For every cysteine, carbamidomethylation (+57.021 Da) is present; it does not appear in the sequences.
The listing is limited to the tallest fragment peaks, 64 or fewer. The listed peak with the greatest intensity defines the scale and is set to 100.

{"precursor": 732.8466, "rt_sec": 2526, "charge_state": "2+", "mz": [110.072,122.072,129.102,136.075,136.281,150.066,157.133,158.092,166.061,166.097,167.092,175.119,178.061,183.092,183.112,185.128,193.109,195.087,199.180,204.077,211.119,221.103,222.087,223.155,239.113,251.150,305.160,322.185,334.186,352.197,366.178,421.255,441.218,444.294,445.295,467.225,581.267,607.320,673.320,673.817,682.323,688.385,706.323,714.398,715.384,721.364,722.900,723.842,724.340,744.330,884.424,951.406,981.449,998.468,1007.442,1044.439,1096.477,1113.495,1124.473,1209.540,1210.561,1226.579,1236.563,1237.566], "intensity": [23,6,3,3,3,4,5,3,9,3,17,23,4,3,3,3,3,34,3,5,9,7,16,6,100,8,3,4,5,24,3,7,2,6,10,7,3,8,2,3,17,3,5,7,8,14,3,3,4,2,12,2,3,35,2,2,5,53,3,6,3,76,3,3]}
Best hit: THLDNYNGEVFR [very strong, 99%]
Modifications: none | Molecular formula: C64H93N19O21 | Mass error: -0.5 ppm | Protein's organism: Drosophila melanogaster | Order not shown by the fragments: G8-E9
Peaks accounted for: 110.072 = Imm-H, 136.075 = Imm-Y, 158.092 = y1-NH3, 175.119 = y1, 211.119 = a2, 221.103 = b2-H2O, 223.155 = HL-CO internal, 239.113 = b2, 251.150 = HL internal, 305.160 = y2-NH3, 322.185 = y2, 334.186 = b3-H2O, 352.197 = b3, 366.178 = HLD internal, 421.255 = y3, 467.225 = b4, 581.267 = b5, 607.320 = y5, 673.320 = y11-H2O++, 673.817 = y11-H2O++ M+1, 682.323 = y11++, 721.364 = y6, 723.842 = p-H2O++, 724.340 = p-NH3++, 744.330 = b6, 884.424 = y7, 981.449 = y8-NH3, 998.468 = y8, 1044.439 = b9, 1096.477 = y9-NH3, 1113.495 = y9, 1226.579 = y10

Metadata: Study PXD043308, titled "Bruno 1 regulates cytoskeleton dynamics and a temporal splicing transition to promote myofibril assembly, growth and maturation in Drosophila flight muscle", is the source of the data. The sample comes from Drosophila melanogaster. Sample details: material: flight muscle. Digestion enzyme: trypsin. The mass spectrometer used was Q Exactive HF, with HCD as the fragmentation method.